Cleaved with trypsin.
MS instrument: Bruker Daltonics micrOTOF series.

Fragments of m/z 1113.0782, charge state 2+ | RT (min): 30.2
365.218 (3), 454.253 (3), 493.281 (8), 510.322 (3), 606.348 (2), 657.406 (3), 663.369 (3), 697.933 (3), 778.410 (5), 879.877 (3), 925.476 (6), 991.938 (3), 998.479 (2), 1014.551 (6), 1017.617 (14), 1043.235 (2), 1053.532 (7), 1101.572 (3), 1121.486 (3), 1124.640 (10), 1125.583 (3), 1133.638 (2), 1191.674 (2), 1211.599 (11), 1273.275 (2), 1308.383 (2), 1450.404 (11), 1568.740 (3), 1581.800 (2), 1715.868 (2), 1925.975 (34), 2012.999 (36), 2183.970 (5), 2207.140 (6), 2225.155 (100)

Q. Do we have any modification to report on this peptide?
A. No modifications to list.

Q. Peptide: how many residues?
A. 20 amino acid residues.

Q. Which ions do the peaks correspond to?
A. 365.218 = y3 +FAK, 493.281 = y4 +Q, 778.410 = y7 +DGI, 925.476 = y8 +F, 1053.532 = y9 +Q, 1211.599 = y11 +SA, 1568.740 = y14 +DEL, 1925.975 = y17 +PIF, 2012.999 = y18 +S, 510.322 = b5, 657.406 = b6 +F, 1014.551 = b9 +DEL, 1101.572 = b10 +S, 998.479 = y18-NH3²⁺, 1715.868 = b16-NH3, 2225.155 = parent

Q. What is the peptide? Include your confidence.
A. VISPIFDELSAQFDGIQFAK
Probability: 99%

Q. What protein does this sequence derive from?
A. Thioredoxin domain-containing protein (P43SY_003096, A0AAD5QEF7, Pythium insidiosum), residues 63 to 82.

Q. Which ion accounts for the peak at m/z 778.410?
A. It is y7 at m/z 778.410: the last 7 residues (DGIQFAK), charge 1+.

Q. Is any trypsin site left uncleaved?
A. Missed sites: 0.

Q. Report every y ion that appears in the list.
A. y3, y4, y7, y8, y9, y11, y14, y17 and y18.